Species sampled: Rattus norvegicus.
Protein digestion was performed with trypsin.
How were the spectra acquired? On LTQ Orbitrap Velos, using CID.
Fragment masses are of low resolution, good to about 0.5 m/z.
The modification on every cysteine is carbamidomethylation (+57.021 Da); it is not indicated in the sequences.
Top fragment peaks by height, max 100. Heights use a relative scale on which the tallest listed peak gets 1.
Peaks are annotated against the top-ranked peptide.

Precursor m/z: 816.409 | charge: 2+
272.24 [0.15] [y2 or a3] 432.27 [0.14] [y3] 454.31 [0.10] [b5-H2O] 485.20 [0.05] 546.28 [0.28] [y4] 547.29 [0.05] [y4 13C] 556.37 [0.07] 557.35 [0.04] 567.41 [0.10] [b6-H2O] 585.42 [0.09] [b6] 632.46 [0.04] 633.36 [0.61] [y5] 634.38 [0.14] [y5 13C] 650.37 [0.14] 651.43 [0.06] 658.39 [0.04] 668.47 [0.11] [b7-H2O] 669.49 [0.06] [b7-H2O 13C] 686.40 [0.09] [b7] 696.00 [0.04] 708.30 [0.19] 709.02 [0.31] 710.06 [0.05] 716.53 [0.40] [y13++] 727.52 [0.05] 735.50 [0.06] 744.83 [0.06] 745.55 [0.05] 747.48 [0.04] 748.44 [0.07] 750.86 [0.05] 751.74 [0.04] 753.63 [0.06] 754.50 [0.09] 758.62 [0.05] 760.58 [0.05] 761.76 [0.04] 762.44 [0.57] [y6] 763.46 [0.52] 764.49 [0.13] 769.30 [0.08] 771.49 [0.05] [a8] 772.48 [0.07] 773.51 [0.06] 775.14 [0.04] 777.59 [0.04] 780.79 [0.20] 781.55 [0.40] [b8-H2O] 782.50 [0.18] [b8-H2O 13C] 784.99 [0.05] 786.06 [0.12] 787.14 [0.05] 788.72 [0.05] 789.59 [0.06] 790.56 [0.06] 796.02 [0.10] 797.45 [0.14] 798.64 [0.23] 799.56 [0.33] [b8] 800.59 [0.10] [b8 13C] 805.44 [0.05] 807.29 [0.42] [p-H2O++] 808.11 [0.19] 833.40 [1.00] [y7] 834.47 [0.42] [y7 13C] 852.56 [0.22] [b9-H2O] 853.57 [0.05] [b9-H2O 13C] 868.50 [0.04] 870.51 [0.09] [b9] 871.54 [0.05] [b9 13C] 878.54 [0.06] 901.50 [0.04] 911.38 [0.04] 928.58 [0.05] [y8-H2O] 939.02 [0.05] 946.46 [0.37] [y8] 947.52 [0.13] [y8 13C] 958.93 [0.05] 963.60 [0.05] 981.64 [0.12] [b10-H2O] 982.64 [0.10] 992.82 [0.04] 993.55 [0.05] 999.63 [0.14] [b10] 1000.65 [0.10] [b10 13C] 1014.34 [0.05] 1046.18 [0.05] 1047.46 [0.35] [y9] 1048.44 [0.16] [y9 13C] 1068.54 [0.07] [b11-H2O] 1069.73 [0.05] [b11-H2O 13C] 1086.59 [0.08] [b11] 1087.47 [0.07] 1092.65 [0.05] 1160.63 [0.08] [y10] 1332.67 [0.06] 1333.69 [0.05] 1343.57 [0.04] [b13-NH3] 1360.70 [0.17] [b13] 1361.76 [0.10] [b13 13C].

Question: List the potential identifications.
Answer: {"SIVGDLTIAESNCPR": "confident, 99%"}

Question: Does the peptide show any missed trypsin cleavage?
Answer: There are none.

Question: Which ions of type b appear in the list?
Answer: b6, b7, b8, b9, b10, b11 and b13.

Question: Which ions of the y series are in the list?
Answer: y3, y4, y5, y6, y7, y8, y9, y10 and y13.